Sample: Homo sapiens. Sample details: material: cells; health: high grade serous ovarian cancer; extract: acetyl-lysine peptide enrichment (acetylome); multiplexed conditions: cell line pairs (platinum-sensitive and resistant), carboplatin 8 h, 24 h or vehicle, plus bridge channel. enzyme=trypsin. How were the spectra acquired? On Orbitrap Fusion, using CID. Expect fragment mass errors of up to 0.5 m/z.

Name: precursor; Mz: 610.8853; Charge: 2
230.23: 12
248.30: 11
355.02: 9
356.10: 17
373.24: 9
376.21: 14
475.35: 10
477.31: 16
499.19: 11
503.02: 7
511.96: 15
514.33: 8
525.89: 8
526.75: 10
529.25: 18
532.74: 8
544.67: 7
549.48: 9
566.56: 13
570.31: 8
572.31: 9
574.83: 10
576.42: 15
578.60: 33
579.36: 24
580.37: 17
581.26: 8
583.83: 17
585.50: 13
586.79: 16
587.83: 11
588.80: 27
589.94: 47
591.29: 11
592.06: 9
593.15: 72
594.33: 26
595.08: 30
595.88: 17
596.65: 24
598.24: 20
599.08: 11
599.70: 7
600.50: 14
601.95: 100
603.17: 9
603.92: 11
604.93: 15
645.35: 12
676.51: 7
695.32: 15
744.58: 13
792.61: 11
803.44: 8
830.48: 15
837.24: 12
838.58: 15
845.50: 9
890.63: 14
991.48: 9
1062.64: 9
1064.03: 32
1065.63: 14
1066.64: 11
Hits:
#1 (+229.16)-TSGK(+42.01)VTK(+229.16) - 0.99
Error: +1.5 ppm | Intensity explained: 20% | Bond coverage: 6 of 6 | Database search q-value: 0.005 | Neutral mass: 1219.756 Da | Order not fixed by the main ion series: none
Peak labels:
376.21  y1
475.35  b3
477.31  y2
576.42  y3
601.95  precursor-H2O^2
645.35  b4
744.58  b5
803.44  y5
845.50  b6
890.63  y6